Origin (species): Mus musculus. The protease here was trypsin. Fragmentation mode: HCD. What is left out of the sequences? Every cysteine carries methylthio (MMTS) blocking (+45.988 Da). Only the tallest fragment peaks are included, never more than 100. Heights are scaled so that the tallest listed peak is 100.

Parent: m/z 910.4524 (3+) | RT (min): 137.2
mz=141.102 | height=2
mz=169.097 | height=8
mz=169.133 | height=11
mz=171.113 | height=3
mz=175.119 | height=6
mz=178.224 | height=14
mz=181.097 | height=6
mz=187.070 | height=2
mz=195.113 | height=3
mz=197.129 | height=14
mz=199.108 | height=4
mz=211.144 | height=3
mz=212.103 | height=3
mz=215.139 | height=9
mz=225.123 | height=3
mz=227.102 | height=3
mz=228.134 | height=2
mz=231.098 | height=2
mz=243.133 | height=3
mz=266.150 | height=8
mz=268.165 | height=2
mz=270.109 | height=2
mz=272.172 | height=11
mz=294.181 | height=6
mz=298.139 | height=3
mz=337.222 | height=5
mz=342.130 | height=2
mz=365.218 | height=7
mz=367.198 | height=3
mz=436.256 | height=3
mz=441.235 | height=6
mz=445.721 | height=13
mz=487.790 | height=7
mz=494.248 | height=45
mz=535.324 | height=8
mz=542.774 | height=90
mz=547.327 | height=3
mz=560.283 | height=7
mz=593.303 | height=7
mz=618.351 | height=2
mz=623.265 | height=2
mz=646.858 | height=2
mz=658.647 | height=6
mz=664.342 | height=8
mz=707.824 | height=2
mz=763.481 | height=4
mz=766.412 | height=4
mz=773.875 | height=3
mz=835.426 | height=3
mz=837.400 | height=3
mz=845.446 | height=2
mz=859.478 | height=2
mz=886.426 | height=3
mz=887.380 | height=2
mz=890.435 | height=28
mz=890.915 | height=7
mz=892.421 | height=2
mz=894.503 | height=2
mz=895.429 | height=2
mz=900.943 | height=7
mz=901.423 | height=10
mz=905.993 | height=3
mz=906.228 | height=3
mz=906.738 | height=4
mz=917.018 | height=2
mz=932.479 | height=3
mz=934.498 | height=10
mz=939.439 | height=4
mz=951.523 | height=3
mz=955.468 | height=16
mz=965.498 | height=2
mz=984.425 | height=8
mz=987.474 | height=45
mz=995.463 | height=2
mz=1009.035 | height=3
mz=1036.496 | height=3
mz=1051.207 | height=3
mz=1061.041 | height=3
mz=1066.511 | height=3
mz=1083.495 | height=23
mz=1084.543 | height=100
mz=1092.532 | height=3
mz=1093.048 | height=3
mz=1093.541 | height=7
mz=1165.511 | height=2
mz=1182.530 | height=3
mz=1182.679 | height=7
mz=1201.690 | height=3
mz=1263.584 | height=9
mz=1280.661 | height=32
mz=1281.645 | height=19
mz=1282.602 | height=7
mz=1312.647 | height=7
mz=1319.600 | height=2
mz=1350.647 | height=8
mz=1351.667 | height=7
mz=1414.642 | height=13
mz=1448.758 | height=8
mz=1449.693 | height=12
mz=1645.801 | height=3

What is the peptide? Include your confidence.
1. VPPLQSSGPACPTPAPVPPPEAPSSFR - confident, 99%

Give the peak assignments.
175.12 [y1], 593.30 [y5], 664.34 [y6], 890.44 [y8], 445.72 [y8^2], 494.25 [y9^2], 1084.54 [y10], 542.77 [y10^2], 1280.66 [y12], 1448.76 [y14], 197.13 [b2], 294.18 [b3], 535.32 [b5], 766.41 [b8], 934.50 [b10], 1083.50 [b11], 1449.69 [b15], 1645.80 [b17], 845.45 [b9-H2O], 1263.58 [b13-H2O], 169.13 [a2], 141.10 [int(PA-CO)], 169.10 [int(PA)], 171.11 [int(PT-CO)], 181.10 [int(PT-H2O)], 195.11 [int(PP)], 199.11 [int(PT)], 211.14 [int(PL)], 227.10 [int(PE)], 266.15 [int(PAP)], 268.17 [int(APV)], 298.14 [int(PEA)], 365.22 [int(PAPV)], 367.20 [int(PTPA)], 436.26 [int(PPLQ)]

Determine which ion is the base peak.
The peak at m/z 1084.543 comes from y10, that is, the last 10 residues (PPPEAPSSFR), charge 1+.

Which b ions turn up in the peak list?
b2, b3, b5, b8, b10, b11, b15 and b17.

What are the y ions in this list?
y1, y5, y6, y8, y9, y10, y12 and y14.

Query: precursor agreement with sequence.
The expected m/z is 910.4524, making the error 0.0 ppm.